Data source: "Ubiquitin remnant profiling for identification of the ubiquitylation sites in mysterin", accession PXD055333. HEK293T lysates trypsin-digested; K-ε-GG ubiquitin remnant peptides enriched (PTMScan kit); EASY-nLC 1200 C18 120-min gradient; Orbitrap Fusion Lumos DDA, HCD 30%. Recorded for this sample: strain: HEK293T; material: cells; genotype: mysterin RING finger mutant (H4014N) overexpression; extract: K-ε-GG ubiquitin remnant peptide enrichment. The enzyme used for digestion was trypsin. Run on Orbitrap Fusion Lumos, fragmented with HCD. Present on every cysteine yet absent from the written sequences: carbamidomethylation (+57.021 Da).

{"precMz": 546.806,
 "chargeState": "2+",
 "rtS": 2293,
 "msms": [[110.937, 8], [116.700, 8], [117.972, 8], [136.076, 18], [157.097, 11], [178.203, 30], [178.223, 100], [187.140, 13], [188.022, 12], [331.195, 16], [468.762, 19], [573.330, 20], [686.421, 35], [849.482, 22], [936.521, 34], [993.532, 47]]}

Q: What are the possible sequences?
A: VGSYLK[+114.0429]SPK
Chance of being right: 90%
Runners-up: VGSYLKSPK[+114.0429] - 10%
Positional isomers that this scan does not fully resolve.

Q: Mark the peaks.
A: 136.08 is imm(Y), 157.10 is b2, 331.20 is y3, 468.76 is y7++, 573.33 is y4, 686.42 is y5, 849.48 is y6, 936.52 is y7, 993.53 is y8

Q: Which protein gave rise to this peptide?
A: Ubiquitin carboxyl-terminal hydrolase MINDY-3 (MINDY3, Q9H8M7), residues 268 to 276.

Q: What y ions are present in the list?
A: y3, y4, y5, y6, y7 and y8.